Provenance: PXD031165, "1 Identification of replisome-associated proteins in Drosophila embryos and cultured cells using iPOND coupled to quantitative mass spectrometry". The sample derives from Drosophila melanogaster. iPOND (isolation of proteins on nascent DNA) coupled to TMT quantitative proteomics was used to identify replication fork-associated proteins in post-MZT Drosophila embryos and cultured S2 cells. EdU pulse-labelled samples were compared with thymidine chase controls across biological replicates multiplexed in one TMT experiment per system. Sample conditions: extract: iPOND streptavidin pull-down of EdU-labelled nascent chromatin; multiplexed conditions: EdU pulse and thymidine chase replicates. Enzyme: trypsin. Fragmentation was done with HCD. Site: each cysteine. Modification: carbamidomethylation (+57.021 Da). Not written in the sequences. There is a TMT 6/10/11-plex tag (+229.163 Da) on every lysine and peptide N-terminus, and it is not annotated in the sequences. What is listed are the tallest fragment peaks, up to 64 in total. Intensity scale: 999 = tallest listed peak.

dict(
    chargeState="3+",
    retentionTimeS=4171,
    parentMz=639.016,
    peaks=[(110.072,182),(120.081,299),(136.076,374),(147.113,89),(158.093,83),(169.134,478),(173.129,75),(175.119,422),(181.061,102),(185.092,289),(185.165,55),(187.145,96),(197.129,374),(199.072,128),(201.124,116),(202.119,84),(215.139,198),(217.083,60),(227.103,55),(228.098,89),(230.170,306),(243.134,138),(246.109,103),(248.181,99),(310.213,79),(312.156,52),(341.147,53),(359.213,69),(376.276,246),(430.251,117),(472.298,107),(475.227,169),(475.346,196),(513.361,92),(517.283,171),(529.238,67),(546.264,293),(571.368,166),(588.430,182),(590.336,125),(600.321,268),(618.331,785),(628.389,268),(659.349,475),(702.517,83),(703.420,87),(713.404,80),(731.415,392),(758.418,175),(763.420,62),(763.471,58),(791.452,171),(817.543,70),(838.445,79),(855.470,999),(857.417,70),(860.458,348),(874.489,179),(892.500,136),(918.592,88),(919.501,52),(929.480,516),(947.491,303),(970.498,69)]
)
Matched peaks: 175.119 (y1), 475.227 (y4), 546.264 (y5), 659.349 (y6), 758.418 (y7), 855.470 (y8), 430.251 (b2), 517.283 (b3), 618.331 (b4), 731.415 (b5), 860.458 (b6), 947.491 (b7), 158.093 (y1-NH3), 529.238 (y5-NH3), 838.445 (y8-NH3), 600.321 (b4-H2O), 713.404 (b5-H2O), 929.480 (b7-H2O), 590.336 (a4), 703.420 (a5), 919.501 (a7), 169.134 (internal-PV-CO), 173.129 (internal-SL-CO), 187.145 (internal-TI-CO), 197.129 (internal-PV), 199.072 (internal-ES-H2O), 201.124 (internal-SL), 215.139 (internal-TI), 217.083 (internal-ES), 243.134 (internal-IE), 310.213 (internal-LPV), 230.170 (tag ion)
Peptide call: AESTIESLPVIAGNER [very strong]
Modified residues: only the fixed ones; Elemental formula: C79[13C]4H140N21[15N]O29; Calculated mass: 1914.0261 Da; Matched intensity: 66%; Backbone bonds with an ion: 12 of 15; Source protein: Rac GTPase-activating protein 1 (tum, Q9N9Z9); Organism: Drosophila melanogaster; Residues the ladder does not order: A1-E2, G13-E15